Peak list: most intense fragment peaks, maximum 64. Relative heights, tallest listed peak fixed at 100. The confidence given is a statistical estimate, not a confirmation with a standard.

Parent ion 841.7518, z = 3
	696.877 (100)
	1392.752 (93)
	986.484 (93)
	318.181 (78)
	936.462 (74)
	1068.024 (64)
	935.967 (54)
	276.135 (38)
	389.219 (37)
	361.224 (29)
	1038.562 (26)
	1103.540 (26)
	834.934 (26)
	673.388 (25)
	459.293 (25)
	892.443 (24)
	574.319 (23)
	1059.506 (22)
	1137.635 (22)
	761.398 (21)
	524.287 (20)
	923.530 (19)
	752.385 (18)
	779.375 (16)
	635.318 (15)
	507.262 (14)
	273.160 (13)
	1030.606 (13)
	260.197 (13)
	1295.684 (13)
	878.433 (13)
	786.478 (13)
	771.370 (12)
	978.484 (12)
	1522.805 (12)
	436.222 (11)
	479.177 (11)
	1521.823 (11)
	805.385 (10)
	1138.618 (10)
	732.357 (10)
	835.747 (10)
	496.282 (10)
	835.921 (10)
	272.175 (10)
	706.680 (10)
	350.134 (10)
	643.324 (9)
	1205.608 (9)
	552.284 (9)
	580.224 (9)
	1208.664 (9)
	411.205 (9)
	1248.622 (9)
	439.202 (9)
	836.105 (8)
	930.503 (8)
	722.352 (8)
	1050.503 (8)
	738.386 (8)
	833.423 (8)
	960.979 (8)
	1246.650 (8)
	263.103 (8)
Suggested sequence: LGFAYTSDFEPSAVDHIVDQALK (prob. 0.99)
Monoisotopic mass: 2522.2329 Da
Explained intensity: 78%
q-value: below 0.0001
Measured neutral mass: 2522.234 Da
Residues whose order the peaks leave open: L1-F3, Q20-A21, L22-K23
Identified fragments:
ion	m/z
y2	260.20
y4	459.29
y5	574.32
y6	673.39
y7	786.48
y8	923.53
y9	1038.56
y10	1137.64
y11	1208.66
y12	1295.68
y13	1392.75
y13++	696.88
y14++	761.40
y15++	834.93
y16++	892.44
y17++	935.97
y18++	986.48
y19++	1068.02
y20++	1103.54
b3	318.18
b4	389.22
b5	552.28
y14-H2O++	752.39
y19-NH3++	1059.51
b6-H2O	635.32
b7-H2O	722.35
a4	361.22
a5	524.29
precursor-H2O+++	835.75
DF internal	263.10
GFA internal	276.14
SDF internal	350.13
GFAY internal	439.20
SDFE internal	479.18
y17++ isotope	936.46

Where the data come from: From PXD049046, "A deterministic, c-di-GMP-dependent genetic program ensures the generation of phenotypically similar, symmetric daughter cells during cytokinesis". Sample organism: Myxococcus xanthus. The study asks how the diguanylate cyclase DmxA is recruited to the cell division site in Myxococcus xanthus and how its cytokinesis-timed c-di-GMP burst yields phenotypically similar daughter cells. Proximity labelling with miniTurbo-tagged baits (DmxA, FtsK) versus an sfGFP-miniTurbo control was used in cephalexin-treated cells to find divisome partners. Proteins were digested with trypsin. Data were collected with HCD fragmentation on Orbitrap Exploris 480.